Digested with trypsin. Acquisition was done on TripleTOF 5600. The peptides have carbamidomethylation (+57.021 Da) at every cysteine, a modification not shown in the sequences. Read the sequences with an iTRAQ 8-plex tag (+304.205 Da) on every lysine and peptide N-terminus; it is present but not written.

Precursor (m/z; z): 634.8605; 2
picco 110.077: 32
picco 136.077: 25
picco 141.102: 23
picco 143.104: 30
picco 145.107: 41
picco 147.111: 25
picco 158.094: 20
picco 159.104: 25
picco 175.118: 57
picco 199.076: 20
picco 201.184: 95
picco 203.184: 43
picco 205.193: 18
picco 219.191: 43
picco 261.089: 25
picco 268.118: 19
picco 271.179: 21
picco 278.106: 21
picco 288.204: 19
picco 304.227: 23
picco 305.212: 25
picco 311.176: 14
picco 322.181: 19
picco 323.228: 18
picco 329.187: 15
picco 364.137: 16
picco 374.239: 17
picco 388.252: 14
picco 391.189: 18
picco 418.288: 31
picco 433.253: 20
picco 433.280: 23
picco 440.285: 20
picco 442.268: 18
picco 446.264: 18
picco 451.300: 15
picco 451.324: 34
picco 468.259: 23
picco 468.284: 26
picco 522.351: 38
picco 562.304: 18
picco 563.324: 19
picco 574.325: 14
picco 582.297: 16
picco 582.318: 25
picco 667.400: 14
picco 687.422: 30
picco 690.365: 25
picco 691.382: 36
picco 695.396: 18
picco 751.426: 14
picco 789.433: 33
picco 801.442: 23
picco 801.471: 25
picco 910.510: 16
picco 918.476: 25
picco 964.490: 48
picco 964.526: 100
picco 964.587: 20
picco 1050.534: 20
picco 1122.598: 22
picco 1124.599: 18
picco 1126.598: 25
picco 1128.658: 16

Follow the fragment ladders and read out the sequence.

Precursor m/z = 634.8605, charge = 2+, neutral mass = 1267.706 Da.

y series from the C-terminal end, starting value H2O + H+ (19.018):
y1 175.118: +156.100 = R
y2 288.204: +113.086 = L/I
y4 446.264: +158.060 = a gap, perhaps A + S, or G + T
y5 574.325: +128.061 = Q
y6 687.422: +113.097 = L/I
y7 801.471: +114.049 = N
Whole peptide (MH+) minus the last y ion: 467.24 = Y with the terminal +304.21

From a start of one proton (1.007), the b ions read from the N-terminal end:
b1 468.284: +467.277 = Y with the terminal +304.21
b2 582.318: +114.034 = N
b3 695.396: +113.078 = L/I

Reading, N- to C-terminus: YNLQ[158.060 Da]LR (unresolved stretches are given as masses). Mass does not tell L from I, so L stands for either.

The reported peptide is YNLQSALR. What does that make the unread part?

158.060: SA, 158.069 by calculation
Total: 1267.719 Da calculated, 1267.706 Da from the precursor.

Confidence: 0.99
Assigned peaks: 175.118 is y1 +R | 288.204 is y2 +L | 446.264 is y4 +SA | 574.325 is y5 +Q | 687.422 is y6 +L | 801.471 is y7 +N | 468.284 is b1 +Y | 582.318 is b2 +N | 695.396 is b3 +L | 910.510 is b5 +QS | 158.094 is y1-17 | 271.179 is y2-17 | 964.490 is b6-17 | 440.285 is a1 | 667.400 is a3 | 136.077 is imm. Y | 305.212 is intact tag